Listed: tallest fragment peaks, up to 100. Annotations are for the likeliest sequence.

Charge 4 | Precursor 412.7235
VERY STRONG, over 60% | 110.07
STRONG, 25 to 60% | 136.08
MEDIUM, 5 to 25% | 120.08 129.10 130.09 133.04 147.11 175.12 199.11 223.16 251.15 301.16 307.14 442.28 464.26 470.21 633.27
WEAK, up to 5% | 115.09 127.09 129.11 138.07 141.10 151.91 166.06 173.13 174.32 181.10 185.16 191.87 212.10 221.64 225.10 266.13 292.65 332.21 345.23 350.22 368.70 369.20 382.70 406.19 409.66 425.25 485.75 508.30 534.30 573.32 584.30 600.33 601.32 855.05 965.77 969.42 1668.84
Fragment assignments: 175.12 (y(1) +R), 345.23 (y(3) +AV), 442.28 (y(4) +P), 221.64 (y(4)²⁺), 425.25 (y(4)-NH3), 406.19 (b(8)-NH3²⁺), 470.21 (b(9)-NH3²⁺), 110.07 (Imm-H), 136.08 (Imm-Y)
Call: KGSPYHTGQLHPAVR, 0.60; other, 0.40
Further peaks fit a co-eluting peptide: HLVNHYYC(+57.02)K, charge 3, m/z 411.87; its peaks: 147.11 (y(1)), 251.15 (b(2)), 307.14 (y(2)), 350.22 (b(3)), 464.26 (b(4)), 601.32 (b(5)), 633.27 (y(4))

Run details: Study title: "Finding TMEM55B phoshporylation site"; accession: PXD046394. Sampled organism(s): Homo sapiens. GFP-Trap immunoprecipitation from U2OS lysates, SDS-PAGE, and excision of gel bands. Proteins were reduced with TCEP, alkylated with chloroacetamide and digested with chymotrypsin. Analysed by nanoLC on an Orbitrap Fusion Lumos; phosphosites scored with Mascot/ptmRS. Sample details: strain: U2OS; material: cells; genotype: TMEM55B wild type-GFP expression (adenovirus); treatment: sodium arsenite; dose: 300 µM; time: 2 h; extract: GFP pull-down, gel band, chymotrypsin digest. Instrument: Orbitrap Fusion Lumos; fragmentation: HCD.